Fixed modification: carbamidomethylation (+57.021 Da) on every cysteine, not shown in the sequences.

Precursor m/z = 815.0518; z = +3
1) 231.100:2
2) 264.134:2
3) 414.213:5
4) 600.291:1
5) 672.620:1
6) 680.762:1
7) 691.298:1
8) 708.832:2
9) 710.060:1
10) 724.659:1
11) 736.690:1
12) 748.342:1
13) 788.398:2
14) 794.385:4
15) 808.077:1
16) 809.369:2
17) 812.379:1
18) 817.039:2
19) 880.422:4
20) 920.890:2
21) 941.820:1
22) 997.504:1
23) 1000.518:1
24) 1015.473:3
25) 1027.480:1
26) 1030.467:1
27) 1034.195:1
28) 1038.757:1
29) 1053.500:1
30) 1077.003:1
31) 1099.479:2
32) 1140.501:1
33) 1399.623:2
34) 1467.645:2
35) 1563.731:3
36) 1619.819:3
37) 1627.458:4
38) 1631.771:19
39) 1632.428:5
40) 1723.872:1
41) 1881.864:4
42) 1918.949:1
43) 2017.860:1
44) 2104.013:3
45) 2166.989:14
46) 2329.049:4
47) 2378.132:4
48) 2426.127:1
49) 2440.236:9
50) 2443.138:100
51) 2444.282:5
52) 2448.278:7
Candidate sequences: {"LYHFNLSTSTHDFPAM(+15.99)FGDVK": "strong, 85%", "other": "very weak, 15%"}
Chemical formula: C112H159N27O33S; Intensity explained: 58%; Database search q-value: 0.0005; Organism: Mus musculus; Observed mass: 2442.134 Da; Order not shown by the fragments: L1-Y2, F4-L6, S7-T8, S9-D12, P14-D19, V20-K21
Peaks accounted for: 880.42 y8, 1027.48 y9 +F, 1467.65 y13, 1015.47 y18++, 2166.99 y19 +H, 414.21 b3 +LYH, 788.40 b6 +FNL, 708.83 b12++, 1563.73 b13 +F, 1099.48 b19++, 1399.62 b12-NH3, 1140.50 b20-NH3++, 809.37 parent-NH3+++, 2443.14 parent

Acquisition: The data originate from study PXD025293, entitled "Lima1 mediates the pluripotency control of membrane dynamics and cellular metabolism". Sample from Mus musculus. Sample details: treatment: proximity-dependent biotinylation of Lima1 interactors; extract: anti-biotin antibody enrichment of biotinylated peptides. Protease: trypsin. Acquisition instrument: timsTOF Pro. Where isotope peaks gave a fragment's charge, it was converted to its singly charged m/z.